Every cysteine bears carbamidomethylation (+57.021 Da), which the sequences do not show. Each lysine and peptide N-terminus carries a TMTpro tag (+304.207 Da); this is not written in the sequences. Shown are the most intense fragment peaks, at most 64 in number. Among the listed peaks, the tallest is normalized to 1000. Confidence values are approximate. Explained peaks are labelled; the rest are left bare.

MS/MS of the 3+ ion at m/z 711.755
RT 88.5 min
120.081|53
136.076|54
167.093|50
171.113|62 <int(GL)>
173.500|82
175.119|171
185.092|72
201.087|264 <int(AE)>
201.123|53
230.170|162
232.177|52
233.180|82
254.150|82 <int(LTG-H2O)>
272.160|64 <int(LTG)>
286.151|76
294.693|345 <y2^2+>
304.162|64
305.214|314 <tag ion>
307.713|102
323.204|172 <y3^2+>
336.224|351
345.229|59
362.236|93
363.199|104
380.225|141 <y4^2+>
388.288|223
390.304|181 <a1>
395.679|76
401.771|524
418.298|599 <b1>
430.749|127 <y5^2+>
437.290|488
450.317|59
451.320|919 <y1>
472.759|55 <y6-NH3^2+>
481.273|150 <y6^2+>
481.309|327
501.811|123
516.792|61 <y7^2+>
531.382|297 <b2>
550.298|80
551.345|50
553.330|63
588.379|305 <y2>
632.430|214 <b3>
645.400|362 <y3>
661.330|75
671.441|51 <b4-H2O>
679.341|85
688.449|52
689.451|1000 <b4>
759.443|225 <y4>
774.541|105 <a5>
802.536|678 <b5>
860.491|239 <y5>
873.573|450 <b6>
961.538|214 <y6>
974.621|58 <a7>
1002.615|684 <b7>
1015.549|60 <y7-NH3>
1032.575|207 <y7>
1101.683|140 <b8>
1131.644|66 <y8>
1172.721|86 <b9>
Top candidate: ILTGLAEVATTNGHK (firm)
Modifications: only the fixed ones
Share of listed intensity explained: 70%

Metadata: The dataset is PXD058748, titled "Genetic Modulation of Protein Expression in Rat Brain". Sample from Rattus norvegicus. Sample details: material: whole brain. The enzyme used for digestion was trypsin. The mass spectrometer used was Orbitrap Fusion, with HCD as the fragmentation method.